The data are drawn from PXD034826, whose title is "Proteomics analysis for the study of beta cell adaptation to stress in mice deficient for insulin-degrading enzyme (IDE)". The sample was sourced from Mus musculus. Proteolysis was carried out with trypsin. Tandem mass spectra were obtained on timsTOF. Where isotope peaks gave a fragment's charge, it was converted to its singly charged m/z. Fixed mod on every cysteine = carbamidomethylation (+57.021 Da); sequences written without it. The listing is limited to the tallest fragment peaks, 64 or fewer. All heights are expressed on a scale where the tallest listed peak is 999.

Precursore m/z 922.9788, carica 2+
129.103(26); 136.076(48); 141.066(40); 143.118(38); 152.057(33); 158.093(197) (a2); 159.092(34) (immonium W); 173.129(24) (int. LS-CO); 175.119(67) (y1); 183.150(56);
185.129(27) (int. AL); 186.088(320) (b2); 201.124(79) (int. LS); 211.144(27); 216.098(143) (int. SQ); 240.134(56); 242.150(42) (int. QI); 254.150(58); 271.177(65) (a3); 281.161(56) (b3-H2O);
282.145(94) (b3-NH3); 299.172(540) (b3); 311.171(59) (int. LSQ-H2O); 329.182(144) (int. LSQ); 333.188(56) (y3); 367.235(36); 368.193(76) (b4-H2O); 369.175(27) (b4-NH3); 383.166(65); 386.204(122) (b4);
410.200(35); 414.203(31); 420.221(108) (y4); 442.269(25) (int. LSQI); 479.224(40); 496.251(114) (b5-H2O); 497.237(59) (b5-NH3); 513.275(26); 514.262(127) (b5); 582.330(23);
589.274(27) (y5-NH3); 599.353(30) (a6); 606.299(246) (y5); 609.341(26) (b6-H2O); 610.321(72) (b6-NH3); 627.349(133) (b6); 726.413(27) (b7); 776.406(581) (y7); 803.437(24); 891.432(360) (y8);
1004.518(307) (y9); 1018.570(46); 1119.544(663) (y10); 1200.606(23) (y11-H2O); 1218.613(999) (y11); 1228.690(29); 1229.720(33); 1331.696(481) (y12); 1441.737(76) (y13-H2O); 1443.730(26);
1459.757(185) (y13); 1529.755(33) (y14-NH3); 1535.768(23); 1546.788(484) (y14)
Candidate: NALSQIVDIDGIWSGTR
Confidence in the match: firm, 99%
Mods: none | Elemental formula: C80H129N23O27 | Error: +0.1 ppm | Backbone bonds with an ion: 13 of 16 | Protein's organism: Mus musculus | Measured neutral mass: 1843.943 Da